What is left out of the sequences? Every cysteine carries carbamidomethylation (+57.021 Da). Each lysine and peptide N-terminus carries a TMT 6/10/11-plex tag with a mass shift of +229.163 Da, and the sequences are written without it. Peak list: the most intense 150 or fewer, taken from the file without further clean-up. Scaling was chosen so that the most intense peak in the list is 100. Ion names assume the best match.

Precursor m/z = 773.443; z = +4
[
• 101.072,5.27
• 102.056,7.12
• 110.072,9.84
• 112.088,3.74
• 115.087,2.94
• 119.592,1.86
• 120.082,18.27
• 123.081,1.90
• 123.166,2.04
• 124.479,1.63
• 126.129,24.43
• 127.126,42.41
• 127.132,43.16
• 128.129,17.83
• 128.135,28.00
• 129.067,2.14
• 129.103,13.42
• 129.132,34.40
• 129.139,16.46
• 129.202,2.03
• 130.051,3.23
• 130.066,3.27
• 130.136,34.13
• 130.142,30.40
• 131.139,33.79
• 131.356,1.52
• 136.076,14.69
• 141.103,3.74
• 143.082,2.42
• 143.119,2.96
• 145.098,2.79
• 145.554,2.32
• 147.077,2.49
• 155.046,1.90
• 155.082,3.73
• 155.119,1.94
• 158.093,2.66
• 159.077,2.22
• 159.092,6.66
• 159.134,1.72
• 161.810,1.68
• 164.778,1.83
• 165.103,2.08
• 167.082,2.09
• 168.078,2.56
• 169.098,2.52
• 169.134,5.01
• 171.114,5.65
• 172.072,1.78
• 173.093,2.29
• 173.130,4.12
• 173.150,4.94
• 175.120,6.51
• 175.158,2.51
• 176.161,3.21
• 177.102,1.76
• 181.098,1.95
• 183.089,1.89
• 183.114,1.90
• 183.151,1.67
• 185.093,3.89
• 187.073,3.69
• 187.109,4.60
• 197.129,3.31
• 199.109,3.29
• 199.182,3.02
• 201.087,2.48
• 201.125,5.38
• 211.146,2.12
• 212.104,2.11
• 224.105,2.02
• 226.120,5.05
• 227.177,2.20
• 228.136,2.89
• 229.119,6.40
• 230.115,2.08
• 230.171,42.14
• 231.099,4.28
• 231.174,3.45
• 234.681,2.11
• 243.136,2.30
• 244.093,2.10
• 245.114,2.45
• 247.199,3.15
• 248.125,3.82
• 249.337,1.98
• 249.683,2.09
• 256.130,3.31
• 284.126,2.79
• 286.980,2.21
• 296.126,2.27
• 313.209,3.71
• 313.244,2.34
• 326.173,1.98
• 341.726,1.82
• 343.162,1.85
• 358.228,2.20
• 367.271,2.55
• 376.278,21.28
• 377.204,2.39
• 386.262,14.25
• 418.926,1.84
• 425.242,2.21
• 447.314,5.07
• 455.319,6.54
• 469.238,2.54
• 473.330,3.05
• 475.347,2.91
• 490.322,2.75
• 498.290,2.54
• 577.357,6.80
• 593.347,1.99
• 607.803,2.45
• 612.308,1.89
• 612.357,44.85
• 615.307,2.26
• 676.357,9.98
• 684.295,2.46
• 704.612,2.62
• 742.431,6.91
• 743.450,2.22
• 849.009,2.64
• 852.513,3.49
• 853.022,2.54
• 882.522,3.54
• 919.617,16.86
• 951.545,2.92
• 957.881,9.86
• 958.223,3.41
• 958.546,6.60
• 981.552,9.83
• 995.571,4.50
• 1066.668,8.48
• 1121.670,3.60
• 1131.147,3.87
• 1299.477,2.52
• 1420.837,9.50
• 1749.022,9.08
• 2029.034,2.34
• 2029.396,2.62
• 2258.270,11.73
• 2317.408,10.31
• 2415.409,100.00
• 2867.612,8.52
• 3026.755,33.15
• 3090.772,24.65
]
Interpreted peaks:
376.278 → y1 +K
367.271 → y2++ +K
919.617 → y3 +W
1121.670 → y5 +SD
1420.837 → y7 +IW
2415.409 → y15
377.204 → b1 +M(+15.99)
676.357 → b4 +LAD
612.357 → b4-CH4SO
1066.668 → b6-CH4SO
3090.772 → parent
256.130 → int(PAS)
284.126 → int(ADP)
159.092 → immonium W
230.171 → cleaved tag
126.129 → reporter
127.126 → reporter
127.132 → reporter
128.129 → reporter
128.135 → reporter
129.132 → reporter
129.139 → reporter
130.136 → reporter
130.142 → reporter
131.139 → reporter
231.174 → cleaved tag iso1
Candidates:
  M(+15.99)LADPKPASLGDIWSDWKK | 0.90
Mods: oxidation on M1 | Formula: C131[13C]16H232N28[15N]4O37S | Calculated monoisotopic mass: 3089.7395 Da | Share of listed intensity explained: 55% | Cleavages seen: 7 of 18 | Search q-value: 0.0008 | Source protein: Hypothetical lipoprotein (H16_B2304, Q0JYT8) | Order not shown by the fragments: L2-D4, P5-D12, I13-W14, S15-D16

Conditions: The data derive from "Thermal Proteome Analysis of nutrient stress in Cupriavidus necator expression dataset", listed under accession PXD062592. organism=Cupriavidus necator H16. Recorded for this sample: strain: H16; material: cells. Digestion: trypsin. Source instrument: Q Exactive. Fragment peaks have been charge-reduced to 1+ wherever their charge could be determined.